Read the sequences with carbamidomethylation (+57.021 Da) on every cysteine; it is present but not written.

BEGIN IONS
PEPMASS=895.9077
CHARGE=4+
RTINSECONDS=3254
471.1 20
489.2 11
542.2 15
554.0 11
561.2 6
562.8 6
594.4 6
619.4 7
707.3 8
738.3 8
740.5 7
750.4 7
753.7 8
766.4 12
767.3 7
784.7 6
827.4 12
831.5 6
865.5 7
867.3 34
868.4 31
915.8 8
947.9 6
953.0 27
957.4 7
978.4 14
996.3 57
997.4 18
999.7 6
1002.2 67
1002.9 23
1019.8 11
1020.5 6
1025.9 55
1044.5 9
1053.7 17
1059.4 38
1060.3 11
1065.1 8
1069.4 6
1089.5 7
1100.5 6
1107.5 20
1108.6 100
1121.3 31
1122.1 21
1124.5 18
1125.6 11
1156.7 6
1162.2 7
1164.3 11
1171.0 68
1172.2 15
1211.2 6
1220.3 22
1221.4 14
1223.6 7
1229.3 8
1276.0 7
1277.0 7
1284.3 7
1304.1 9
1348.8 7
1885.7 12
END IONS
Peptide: EEFTAFLHPEEYDYMKDIVVQETM[+15.9949]EDIDK
Confidence in the match: 99%
Runners-up: none in contention
Mods: oxidation on M24 | Neutral mass: 3579.602 Da | Order not fixed by the main ion series: L7-Y12, D13-V19, E25-K29
Annotation: 489.2 = b4-H2O, 562.8 = y9++, 619.4 = y5, 707.3 = b6-H2O, 766.4 = y6, 767.3 = y6 isotope, 867.3 = y7, 953.0 = y23+++, 957.4 = b8-H2O, 996.3 = y8, 997.4 = y8 isotope, 1002.2 = y24+++, 1019.8 = y25-H2O+++ or y25-NH3+++, 1025.9 = y25+++, 1044.5 = y17++, 1059.4 = y26+++, 1107.5 = y9-NH3 or b27+++, 1108.6 = y27+++, 1121.3 = b18-H2O++, 1124.5 = y9, 1125.6 = y9 isotope, 1220.3 = b20-H2O++, 1223.6 = y10, 1229.3 = b20++, 1284.3 = b21-H2O++, 1348.8 = b22-H2O++

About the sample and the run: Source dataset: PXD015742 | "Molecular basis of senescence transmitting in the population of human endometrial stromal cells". The specimen is from Homo sapiens. Protease for the digest: trypsin. Instrument used: LTQ Orbitrap Velos. MS2 resolution: low (0.5 m/z tolerance).